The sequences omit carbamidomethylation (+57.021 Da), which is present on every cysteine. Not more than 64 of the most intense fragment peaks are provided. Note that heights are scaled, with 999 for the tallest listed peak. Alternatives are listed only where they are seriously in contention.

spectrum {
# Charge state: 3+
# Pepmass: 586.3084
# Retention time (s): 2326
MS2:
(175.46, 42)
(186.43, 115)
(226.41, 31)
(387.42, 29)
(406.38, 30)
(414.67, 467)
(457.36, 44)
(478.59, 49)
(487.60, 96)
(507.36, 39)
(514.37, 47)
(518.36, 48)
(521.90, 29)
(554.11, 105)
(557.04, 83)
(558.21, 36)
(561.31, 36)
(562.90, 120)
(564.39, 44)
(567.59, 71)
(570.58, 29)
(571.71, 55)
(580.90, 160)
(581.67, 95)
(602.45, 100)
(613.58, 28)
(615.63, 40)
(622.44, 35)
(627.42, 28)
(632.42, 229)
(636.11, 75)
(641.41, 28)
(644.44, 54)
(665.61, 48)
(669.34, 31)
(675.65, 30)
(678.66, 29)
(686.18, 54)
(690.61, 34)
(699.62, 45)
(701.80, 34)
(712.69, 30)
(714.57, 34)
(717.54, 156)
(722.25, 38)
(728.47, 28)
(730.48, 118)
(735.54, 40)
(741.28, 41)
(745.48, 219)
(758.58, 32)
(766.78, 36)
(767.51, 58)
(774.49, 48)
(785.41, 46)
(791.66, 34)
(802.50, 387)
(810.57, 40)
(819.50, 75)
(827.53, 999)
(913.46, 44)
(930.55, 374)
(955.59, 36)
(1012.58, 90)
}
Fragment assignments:
602.45	y5
730.48	y6 +Q
827.53	y7 +P
955.59	y8 +K
1012.58	y9 +G
387.42	b3 +RTE
518.36	b4 +M
632.42	b5 +N
745.48	b6 +I
802.50	b7 +G
930.55	b8 +K
514.37	b9 2+ +P
735.54	b13 2+
728.47	b6-NH3
717.54	a6
Best candidate: RTEMNIGKPQDQALR
Estimated confidence: firm
Error: -0.9 ppm
Bond coverage: 9 of 14
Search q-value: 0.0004
Measured neutral mass: 1755.903 Da
Order taken from the database: R1-E3, D11-A13, L14-R15

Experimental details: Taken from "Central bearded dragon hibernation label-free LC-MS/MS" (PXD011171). Sample from Pogona vitticeps. Proteolytic enzyme: trypsin. Measured on Orbitrap Fusion Lumos. Fragment m/z values are accurate only to about 0.5.